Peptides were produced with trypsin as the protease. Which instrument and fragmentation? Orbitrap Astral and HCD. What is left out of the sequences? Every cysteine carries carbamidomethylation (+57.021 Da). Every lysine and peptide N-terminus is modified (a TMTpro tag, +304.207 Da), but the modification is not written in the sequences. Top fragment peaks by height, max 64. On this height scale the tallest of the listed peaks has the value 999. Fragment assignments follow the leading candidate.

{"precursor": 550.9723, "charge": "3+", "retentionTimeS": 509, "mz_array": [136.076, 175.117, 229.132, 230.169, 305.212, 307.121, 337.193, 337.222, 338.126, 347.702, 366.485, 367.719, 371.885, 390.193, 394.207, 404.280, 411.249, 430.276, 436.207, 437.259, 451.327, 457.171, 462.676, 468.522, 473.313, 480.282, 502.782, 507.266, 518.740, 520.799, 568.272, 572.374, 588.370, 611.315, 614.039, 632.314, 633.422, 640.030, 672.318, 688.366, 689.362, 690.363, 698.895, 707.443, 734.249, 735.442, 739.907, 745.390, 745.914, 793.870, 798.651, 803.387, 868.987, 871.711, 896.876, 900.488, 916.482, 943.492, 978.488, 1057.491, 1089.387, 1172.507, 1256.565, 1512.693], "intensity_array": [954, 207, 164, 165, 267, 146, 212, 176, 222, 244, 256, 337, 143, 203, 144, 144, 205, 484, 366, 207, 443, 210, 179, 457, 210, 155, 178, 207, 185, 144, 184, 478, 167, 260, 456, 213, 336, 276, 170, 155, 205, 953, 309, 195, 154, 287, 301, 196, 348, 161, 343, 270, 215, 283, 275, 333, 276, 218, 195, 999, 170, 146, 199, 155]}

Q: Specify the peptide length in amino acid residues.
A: Number of residues: 12.

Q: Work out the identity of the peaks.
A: 136.076 = Imm-Y | 175.117 = y1 | 229.132 = y2-NH3 | 430.276 = y4 | 473.313 = b2 | 572.374 = b3 | 688.366 = y6 | 707.443 = a4 | 735.442 = b4 | 803.387 = y7 | 916.482 = y8

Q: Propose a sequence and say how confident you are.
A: PAVYIDEEALAR (confidence 99%)

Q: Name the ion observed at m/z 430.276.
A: m/z 430.276: y4, the last 4 residues (ALAR), charge 1+.

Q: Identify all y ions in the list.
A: y1, y4, y6, y7 and y8.

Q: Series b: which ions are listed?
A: b2, b3 and b4.

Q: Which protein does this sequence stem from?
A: Laforin (EPM2A, O95278), residues 301 to 312.